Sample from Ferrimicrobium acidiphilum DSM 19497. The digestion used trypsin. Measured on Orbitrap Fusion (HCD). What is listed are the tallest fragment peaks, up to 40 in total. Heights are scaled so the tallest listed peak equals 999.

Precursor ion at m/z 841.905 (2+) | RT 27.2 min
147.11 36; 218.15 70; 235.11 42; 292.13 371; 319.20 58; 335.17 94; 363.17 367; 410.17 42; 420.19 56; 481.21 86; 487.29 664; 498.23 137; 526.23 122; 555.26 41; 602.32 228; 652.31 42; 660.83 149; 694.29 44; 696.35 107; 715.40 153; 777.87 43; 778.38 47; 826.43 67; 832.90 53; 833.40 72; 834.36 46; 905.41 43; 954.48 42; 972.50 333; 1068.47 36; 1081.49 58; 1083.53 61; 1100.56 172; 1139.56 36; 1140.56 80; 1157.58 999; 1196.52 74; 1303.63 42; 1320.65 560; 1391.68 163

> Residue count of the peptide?
Its length is 16 residues.

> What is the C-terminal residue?
Lysine, symbol K.

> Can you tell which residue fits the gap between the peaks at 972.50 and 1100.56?
The step is 128.06; glutamine (Q) has residue mass 128.06 and matches it.

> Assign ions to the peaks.
147.11 y1 +K; 218.15 y2 +A; 319.20 y3 +T; 487.29 y5 +PA; 602.32 y6 +D; 715.40 y7 +L; 972.50 y9 +EQ; 1100.56 y10 +Q; 1157.58 y11 +G; 1320.65 y12 +Y; 660.83 y12^2; 1391.68 y13 +A; 696.35 y13^2; 777.87 y14^2 +Y; 292.13 b3 +GAY; 363.17 b4 +A; 526.23 b5 +Y; 1081.49 b10; 1196.52 b11 +D; 826.43 y8-NH3; 954.48 y9-H2O; 1083.53 y10-NH3; 1140.56 y11-NH3; 1303.63 y12-NH3; 652.31 y12-NH3^2; 335.17 a4; 498.23 a5; 832.90 prec-H2O^2; 235.11 internal-AY; 420.19 internal-AYGQ; 833.40 prec-H2O^2+i

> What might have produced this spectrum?
GAYAYGQEQLDPATAK
Estimated confidence: confident

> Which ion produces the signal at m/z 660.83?
That peak, m/z 660.83, is y12^2: the last 12 residues (YGQEQLDPATAK), charge 2+.

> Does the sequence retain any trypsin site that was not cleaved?
The peptide contains none.

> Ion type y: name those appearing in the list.
y1, y2, y3, y5, y6, y7, y9, y10, y11, y12, y13 and y14.